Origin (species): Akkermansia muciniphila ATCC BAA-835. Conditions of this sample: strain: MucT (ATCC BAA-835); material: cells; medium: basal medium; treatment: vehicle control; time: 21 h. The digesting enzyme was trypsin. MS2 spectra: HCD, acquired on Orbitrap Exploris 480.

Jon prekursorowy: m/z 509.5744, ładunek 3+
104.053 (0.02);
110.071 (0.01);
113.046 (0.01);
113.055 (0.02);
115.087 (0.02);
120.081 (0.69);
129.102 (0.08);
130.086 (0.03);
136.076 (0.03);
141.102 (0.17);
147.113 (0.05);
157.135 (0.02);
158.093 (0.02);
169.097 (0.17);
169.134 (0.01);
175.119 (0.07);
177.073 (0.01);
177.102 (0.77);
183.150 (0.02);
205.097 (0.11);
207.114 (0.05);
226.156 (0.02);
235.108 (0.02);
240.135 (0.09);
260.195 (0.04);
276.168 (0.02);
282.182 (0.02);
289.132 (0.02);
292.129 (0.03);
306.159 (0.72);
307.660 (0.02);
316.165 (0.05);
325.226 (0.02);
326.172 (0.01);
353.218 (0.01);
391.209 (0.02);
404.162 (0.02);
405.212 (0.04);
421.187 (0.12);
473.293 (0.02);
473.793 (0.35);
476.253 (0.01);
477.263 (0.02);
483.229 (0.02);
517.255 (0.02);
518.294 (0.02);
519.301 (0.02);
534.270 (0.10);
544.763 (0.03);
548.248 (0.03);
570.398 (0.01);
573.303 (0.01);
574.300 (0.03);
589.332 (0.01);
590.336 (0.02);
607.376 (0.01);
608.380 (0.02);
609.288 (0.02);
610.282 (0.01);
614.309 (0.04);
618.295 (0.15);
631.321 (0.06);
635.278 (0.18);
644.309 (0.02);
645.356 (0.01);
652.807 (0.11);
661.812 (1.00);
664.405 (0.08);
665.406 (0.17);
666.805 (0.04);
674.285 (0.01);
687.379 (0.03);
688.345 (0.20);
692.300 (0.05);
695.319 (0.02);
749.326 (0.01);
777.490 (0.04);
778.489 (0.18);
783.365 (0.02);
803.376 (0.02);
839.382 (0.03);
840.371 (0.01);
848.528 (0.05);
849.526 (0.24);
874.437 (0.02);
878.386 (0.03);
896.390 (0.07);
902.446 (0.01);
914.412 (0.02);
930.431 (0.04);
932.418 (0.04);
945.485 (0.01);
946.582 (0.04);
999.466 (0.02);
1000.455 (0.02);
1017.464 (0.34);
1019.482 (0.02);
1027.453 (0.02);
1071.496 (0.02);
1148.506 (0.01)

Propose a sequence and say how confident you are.
GFSFREDGPLDMR
Confidence: very strong

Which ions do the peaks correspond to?
661.812  y11++
177.102  a2
306.159  y2
120.081  imm. F
688.345  y6
618.295  y10++
421.187  y3
205.097  b2
652.807  y11-H2O++
534.270  y4
896.390  b8
175.119  y1
631.321  y5
316.165  y5++
207.114  int FS-CO
932.418  y8
878.386  b8-H2O
292.129  b3
548.248  int FRED
544.763  y9++
803.376  y7
609.288  y10-H2O++
158.093  y1-NH3
289.132  y2-NH3
235.108  int FS
104.053  imm. M
404.162  y3-NH3
914.412  y8-H2O
391.209  int SFR
1071.496  y9-NH3
326.172  int PLD
Looks chimeric with: APALGYAILK, charge 2, m/z 508.81; its peaks: y1 147.113, b2 169.097, b3 240.135, y2 260.195, b4 353.218, b6 573.303, y6 664.405, y7 777.490, y8 848.528